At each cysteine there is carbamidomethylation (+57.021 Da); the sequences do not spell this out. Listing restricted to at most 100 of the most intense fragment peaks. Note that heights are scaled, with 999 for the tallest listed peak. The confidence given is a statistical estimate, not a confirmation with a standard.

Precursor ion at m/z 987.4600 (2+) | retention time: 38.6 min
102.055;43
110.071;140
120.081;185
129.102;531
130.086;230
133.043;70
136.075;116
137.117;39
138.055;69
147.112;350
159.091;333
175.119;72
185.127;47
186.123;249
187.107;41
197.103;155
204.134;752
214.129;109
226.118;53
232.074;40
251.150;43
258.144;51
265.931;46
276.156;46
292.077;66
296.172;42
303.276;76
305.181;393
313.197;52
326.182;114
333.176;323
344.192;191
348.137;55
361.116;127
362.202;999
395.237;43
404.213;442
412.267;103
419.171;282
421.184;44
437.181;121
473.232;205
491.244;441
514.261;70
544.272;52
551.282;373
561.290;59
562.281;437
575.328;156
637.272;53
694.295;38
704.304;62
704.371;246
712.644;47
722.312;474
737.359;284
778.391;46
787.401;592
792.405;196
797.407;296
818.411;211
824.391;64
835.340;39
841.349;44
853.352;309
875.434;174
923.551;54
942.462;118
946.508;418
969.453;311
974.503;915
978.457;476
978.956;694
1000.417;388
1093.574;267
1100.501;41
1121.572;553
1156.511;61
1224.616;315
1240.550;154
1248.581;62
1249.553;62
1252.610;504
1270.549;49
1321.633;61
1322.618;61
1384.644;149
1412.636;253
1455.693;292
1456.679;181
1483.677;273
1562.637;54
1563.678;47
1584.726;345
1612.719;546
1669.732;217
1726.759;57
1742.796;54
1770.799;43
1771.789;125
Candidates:
* GRVVYENGVFMCAEGTGK (firm, 99%)
Calculated monoisotopic mass: 1972.9135 Da | Error: -4.1 ppm | Matched intensity: 70% | Source protein: Dihydropyrimidinase-related protein 5 (DPYSL5, Q9BPU6) | Neutral mass: 1972.905 Da
Labelled peaks:
m/z 102.055: imm(E)
m/z 120.081: imm(F)
m/z 129.102: y1-H2O
m/z 130.086: y1-NH3
m/z 133.043: imm(C(cam))
m/z 136.075: imm(Y)
m/z 147.112: y1
m/z 186.123: y2-H2O
m/z 187.107: y2-NH3
m/z 197.103: b2-NH3
m/z 204.134: y2
m/z 214.129: b2
m/z 232.074: int(CA)
m/z 292.077: int(MC)
m/z 296.172: b3-NH3
m/z 305.181: y3
m/z 313.197: b3
m/z 344.192: y4-H2O
m/z 361.116: int(CAE)
m/z 362.202: y4
m/z 395.237: b4-NH3
m/z 412.267: b4
m/z 473.232: y5-H2O
m/z 491.244: y5
m/z 544.272: y6-H2O
m/z 561.290: b10^2+
m/z 562.281: y6
m/z 575.328: b5
m/z 704.304: y7-H2O
m/z 704.371: b6
m/z 722.312: y7
m/z 818.411: b7
m/z 835.340: y8-H2O
m/z 853.352: y8
m/z 875.434: b8
m/z 946.508: a9
m/z 974.503: b9
m/z 978.457: precursor-H2O^2+
m/z 978.956: precursor-NH3^2+
m/z 1000.417: y9
m/z 1093.574: a10
m/z 1121.572: b10
m/z 1156.511: y11
m/z 1224.616: a11
m/z 1252.610: b11
m/z 1270.549: y12
m/z 1384.644: a12
m/z 1412.636: b12
m/z 1483.677: b13
m/z 1584.726: a14
m/z 1612.719: b14
m/z 1669.732: b15
m/z 1742.796: y16-H2O
m/z 1770.799: b16

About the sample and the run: The sample under study is from Homo sapiens. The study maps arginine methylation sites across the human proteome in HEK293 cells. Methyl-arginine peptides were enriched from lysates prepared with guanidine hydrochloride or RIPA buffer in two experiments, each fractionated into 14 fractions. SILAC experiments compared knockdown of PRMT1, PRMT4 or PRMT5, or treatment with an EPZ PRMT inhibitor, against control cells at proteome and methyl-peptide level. The sample: strain: HEK293; material: cells; extract: total proteome; method: SILAC labelling; fraction: 04. The proteins were cleaved with trypsin. Fragmentation used: HCD.